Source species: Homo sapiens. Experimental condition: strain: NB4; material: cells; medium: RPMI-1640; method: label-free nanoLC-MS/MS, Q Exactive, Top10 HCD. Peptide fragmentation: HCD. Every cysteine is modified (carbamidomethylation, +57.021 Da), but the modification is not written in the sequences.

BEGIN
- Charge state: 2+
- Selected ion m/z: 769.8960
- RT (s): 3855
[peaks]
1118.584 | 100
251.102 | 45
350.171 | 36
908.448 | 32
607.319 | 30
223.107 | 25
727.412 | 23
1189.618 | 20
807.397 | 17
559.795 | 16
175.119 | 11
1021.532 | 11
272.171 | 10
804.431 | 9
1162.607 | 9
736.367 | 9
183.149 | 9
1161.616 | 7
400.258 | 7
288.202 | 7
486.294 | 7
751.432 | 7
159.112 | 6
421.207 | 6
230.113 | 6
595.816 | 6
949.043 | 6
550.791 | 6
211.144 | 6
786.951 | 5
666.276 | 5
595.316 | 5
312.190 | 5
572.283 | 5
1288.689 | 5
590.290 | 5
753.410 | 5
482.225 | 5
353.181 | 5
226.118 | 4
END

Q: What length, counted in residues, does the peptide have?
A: The peptide is 14 residues long.

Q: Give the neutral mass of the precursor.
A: The calculation (m/z − 1.00728) × 2 returns 1537.777 Da.

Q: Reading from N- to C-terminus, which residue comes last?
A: It is arginine (R).

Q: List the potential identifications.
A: SYVAPLTAQ[+0.9840]PATYR
Reliability: very high, 99%

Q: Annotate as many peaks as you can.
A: y10 (1118.584), b2 (251.102), b3 (350.171), y8 (908.448), y5 (607.319), a2 (223.107), y11 (1189.618), y7 (807.397), y10^2+ (559.795), y1 (175.119), y9 (1021.532), y6 (736.367), PL-CO internal (183.149), b4 (421.207), y11^2+ isotope (595.816), y10-H2O^2+ (550.791), PL internal (211.144), y11^2+ (595.316), PLT internal (312.190), y12 (1288.689), y5-NH3 (590.290)

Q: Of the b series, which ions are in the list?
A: b2, b3 and b4.

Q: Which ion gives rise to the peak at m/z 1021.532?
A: m/z 1021.532 is assigned as y9, that is, the last 9 residues (LTAQPATYR), charge 1+.

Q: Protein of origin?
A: RNA-binding protein 14 (RBM14, Q96PK6), residues 225 to 238.

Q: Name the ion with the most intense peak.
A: The identity of the m/z 1118.584 peak is y10: the last 10 residues (PLTAQPATYR), charge 1+.